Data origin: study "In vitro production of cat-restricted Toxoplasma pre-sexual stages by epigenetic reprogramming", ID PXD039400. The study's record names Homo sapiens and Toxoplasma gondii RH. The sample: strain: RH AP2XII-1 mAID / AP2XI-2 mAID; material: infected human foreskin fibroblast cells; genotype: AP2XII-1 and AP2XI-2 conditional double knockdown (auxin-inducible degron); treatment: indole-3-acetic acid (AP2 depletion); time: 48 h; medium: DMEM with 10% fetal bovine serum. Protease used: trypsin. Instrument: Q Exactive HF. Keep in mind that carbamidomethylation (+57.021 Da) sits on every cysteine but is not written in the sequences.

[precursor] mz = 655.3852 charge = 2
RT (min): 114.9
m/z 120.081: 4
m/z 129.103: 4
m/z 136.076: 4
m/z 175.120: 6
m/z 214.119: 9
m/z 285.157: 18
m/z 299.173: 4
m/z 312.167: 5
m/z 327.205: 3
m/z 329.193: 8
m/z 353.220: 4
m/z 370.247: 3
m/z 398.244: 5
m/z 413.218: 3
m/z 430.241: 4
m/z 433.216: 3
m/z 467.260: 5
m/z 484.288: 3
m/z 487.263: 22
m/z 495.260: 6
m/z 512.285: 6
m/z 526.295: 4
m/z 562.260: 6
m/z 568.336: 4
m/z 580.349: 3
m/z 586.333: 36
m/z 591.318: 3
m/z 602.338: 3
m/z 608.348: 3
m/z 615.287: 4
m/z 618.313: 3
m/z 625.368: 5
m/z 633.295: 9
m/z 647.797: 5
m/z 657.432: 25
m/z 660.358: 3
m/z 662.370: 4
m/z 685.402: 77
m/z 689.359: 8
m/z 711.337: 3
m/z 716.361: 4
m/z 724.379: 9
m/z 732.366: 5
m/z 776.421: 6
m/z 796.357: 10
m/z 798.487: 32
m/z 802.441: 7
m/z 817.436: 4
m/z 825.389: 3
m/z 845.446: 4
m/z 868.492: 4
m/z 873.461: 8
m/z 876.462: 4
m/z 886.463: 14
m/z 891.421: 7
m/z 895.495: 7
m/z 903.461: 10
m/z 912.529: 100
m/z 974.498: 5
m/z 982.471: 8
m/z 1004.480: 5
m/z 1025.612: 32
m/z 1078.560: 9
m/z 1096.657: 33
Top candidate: VNALNIVVGTPGR
Confidence: secure, 99%
Modified residues: none | Chemical formula: C57H100N18O17 | Precursor mass error: +3.4 ppm | Explained intensity: 64% | Bonds covered: 10 of 12 | Organism: Toxoplasma gondii | Measured neutral mass: 1308.756 Da | Order not shown by the fragments: V1-N2, P11-G12
Annotation: 175.120: y1, 214.119: b2, 285.157: b3, 299.173: NAL internal, 312.167: y3-NH3, 327.205: NIV internal, 329.193: y3, 370.247: a4, 398.244: b4, 413.218: y4-NH3, 430.241: y4, 484.288: a5, 487.263: y5, 495.260: b5-NH3, 512.285: b5, 586.333: y6, 608.348: b6-NH3, 625.368: b6, 685.402: y7, 798.487: y8, 895.495: y9-NH3, 912.529: y9, 1025.612: y10, 1096.657: y11